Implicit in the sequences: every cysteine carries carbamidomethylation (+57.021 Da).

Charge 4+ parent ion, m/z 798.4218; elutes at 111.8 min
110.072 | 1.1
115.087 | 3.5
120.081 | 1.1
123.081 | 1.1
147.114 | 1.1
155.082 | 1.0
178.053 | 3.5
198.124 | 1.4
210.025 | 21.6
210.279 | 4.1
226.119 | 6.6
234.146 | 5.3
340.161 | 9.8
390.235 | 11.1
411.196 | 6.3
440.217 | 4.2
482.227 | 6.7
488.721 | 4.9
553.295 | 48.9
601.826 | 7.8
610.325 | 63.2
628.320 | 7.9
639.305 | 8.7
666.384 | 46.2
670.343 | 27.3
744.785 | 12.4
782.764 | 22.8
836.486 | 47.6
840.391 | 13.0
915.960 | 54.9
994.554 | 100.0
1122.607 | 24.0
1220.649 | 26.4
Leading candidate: AAPGGQAAQVGLVSHHITFEPQGTGILYGVSK
Conf.: 0.90
Elemental formula: C143H224N40O43 | Mass error: +0.3 ppm | Share of listed intensity explained: 54% | Protein: Glycoside hydrolase (CHLRE_03g171050v5, A0A2K3DX29) | Organism: Chlamydomonas reinhardtii | Residues whose order the peaks leave open: A1-Q6, A7-P21, G23-T24, G25-I26, G29-V30
What each peak is: y10 (994.554), y5 (553.295), y8 (836.486), y6 (666.384), y11 (1122.607), y4 (390.235), int PGGQ (340.161), y12-NH3^2+ (601.826), b6 (482.227), int PQ (226.119), int PGGQA (411.196), y2 (234.146), a2 (115.087), int PQ-CO (198.124), imm(F) (120.081), y1 (147.114), imm(H) (110.072), int PG (155.082)

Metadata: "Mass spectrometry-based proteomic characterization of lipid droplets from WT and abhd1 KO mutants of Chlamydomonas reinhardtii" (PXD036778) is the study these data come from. The sample derives from Chlamydomonas reinhardtii. Conditions of this sample: material: isolated lipid droplets; treatment: nitrogen starvation; genotype: wild type. The digest was prepared with trypsin. Acquisition instrument: Q Exactive HF.